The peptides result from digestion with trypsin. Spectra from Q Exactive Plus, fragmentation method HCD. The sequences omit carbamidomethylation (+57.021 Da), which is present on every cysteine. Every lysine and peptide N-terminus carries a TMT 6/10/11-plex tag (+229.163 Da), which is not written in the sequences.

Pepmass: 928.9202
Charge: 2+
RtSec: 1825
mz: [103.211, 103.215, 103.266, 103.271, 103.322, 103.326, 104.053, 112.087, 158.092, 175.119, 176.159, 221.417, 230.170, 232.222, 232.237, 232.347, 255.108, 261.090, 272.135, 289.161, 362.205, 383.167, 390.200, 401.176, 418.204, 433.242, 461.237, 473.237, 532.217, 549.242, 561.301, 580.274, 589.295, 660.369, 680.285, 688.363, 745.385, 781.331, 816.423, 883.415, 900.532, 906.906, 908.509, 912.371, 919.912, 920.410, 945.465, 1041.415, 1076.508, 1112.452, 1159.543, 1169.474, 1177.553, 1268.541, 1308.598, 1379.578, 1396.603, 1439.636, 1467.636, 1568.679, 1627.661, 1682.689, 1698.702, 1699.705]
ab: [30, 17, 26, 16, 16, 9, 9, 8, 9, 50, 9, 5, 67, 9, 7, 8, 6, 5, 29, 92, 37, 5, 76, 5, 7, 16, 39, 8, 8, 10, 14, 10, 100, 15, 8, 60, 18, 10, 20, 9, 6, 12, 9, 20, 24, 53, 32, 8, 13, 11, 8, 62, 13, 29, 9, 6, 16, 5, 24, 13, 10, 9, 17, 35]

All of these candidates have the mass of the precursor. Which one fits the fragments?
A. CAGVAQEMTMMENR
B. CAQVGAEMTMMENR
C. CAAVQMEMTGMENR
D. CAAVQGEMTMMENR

B, CAQVGAEMTMMENR. Matching b and y ions: 22 for A, 25 for B, 12 for C and 20 for D.

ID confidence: very strong, 99%
Peak assignments: immonium M 104.053; immonium R-NH3 112.087; y1-NH3 158.092; y1 175.119; tag ion 230.170; EM internal 261.090; y2-NH3 272.135; y2 289.161; a1 362.205; b1 390.200; y3-NH3 401.176; y3 418.204; a2 433.242; b2 461.237; y4-NH3 532.217; y4 549.242; a3 561.301; b3 589.295; a4 660.369; y5 680.285; b4 688.363; b5 745.385; y6 781.331; b6 816.423; y7 912.371; parent-H2O(2+) 919.912; parent-NH3(2+) 920.410; b7 945.465; y8 1041.415; b8 1076.508; y9 1112.452; b9-H2O 1159.543; y10 1169.474; b9 1177.553; y11 1268.541; b10 1308.598; y12-NH3 1379.578; y12 1396.603; b11 1439.636; y13 1467.636; b12 1568.679